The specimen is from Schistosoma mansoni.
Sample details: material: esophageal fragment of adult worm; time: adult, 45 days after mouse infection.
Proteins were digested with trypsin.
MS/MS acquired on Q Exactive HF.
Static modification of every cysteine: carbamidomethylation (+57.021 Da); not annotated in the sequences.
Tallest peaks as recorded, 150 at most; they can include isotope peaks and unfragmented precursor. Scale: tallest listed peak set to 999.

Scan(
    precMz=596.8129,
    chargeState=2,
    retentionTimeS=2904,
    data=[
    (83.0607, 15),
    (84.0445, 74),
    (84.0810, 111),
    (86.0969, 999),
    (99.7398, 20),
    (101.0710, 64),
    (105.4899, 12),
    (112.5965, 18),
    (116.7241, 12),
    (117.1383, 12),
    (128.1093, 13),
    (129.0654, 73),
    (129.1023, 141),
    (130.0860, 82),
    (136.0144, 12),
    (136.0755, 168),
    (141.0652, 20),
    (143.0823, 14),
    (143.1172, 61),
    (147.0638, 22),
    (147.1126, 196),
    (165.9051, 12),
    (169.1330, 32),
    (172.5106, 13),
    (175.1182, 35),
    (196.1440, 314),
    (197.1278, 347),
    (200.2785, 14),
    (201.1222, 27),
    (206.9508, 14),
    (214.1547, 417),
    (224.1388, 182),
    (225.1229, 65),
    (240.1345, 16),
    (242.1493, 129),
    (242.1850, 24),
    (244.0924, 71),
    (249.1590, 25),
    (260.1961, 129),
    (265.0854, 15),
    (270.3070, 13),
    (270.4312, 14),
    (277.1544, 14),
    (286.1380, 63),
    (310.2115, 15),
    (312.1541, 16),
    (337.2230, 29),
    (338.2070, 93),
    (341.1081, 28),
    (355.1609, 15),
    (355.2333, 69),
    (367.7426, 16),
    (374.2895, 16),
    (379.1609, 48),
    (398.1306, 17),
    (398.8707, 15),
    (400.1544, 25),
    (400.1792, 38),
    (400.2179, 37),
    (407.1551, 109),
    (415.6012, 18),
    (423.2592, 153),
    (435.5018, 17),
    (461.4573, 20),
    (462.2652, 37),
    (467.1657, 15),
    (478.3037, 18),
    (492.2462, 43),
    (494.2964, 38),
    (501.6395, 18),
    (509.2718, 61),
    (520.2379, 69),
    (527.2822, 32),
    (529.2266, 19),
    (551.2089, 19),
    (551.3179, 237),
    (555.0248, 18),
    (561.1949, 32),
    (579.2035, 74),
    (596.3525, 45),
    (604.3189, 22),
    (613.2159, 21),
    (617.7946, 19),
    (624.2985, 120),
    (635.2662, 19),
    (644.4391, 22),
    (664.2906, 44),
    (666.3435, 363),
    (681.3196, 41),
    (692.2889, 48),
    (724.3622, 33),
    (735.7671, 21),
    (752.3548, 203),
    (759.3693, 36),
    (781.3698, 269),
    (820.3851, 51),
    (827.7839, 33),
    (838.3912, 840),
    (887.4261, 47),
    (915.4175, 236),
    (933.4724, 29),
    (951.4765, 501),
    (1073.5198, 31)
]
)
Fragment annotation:
mz,ion
147.1126,y1 +K
260.1961,y2 +I
423.2592,y3 +Y
494.2964,y4 +A
551.3179,y5 +G
666.3435,y6 +N(+0.98)
781.3698,y7 +D
838.3912,y8 +G
951.4765,y9 +L
242.1493,b2 +QL
355.2333,b3 +L
527.2822,b5 +GD
129.1023,y1-H2O
130.0860,y1-NH3
242.1850,y2-H2O
820.3851,y8-H2O
933.4724,y9-H2O
224.1388,b2-H2O
225.1229,b2-NH3
337.2230,b3-H2O
338.2070,b3-NH3
509.2718,b5-H2O
624.2985,b6-H2O
681.3196,b7-H2O
752.3548,b8-H2O
915.4175,b9-H2O
101.0710,a1
214.1547,a2
129.0654,internal-GA
244.0924,internal-N(+0.98)GA
249.1590,internal-YI-CO
277.1544,internal-YI
286.1380,internal-LGD
407.1551,internal-N(+0.98)GAY
84.0445,Q-NH3 immonium
84.0810,K-NH3 immonium
86.0969,L/I immonium
136.0755,Y immonium
Putative peptide: QLLGDN(+0.98)GAYIK, confident
Formula: C53H85N13O18
Theoretical neutral mass: 1191.6136 Da
Backbone bonds with an ion: 9 of 10
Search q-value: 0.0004
From protein: Pyruvate kinase (A0A3Q0KH21)
Protein positions: 268-278
Species: Schistosoma mansoni
Residues whose order the peaks leave open: Q1-L2